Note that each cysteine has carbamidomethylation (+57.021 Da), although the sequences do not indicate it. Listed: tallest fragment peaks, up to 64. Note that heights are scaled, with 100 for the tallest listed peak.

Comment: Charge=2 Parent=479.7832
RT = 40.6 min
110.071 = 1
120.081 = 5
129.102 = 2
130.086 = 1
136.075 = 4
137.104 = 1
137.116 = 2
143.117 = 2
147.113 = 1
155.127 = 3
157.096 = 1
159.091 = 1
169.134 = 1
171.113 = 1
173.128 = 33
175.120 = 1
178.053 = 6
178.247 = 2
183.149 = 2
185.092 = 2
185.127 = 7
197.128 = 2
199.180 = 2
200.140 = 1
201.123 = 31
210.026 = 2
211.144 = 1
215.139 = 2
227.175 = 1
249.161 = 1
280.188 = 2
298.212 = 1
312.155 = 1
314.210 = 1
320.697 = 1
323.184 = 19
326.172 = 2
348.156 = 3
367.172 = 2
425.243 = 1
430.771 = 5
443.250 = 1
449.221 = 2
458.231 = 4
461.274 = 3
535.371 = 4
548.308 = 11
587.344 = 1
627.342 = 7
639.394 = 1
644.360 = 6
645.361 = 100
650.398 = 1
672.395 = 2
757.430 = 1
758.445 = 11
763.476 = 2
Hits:
#1 SLIPSYIR(+10.01) - 99%
Mods: a heavy SILAC label on R8
Calculated monoisotopic mass: 957.5523 Da
Precursor mass error: -0.5 ppm
Explained intensity: 73%
Fragment assignments:
ion	m/z
imm(Y)	136.08
int PS-28	157.10
a2	173.13
int IP-28	183.15
int PS	185.09
y1	185.13
int LI-28	199.18
b2	201.12
int IP	211.14
int LI	227.18
y2	298.21
b3	314.21
y5^2+	323.18
int PSY	348.16
y3	461.27
y4	548.31
y5	645.36
y6	758.45

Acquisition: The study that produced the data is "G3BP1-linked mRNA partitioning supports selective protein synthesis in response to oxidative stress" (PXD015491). The sample originates from Homo sapiens. The study asks how the stress granule nucleator G3BP1 partitions mRNAs and proteins under arsenite-induced oxidative stress in prostate cancer PC-3 cells. For proteomics, APEX proximity labelling compared heavy SILAC cells expressing APEX-G3BP1 with light SILAC cells expressing empty APEX vector, with or without arsenite. Biotinylated proteins were pulled down with streptavidin and the light and heavy samples were mixed per run. Cleaved with trypsin. The instrument was Orbitrap Fusion Lumos, and the fragmentation method was HCD.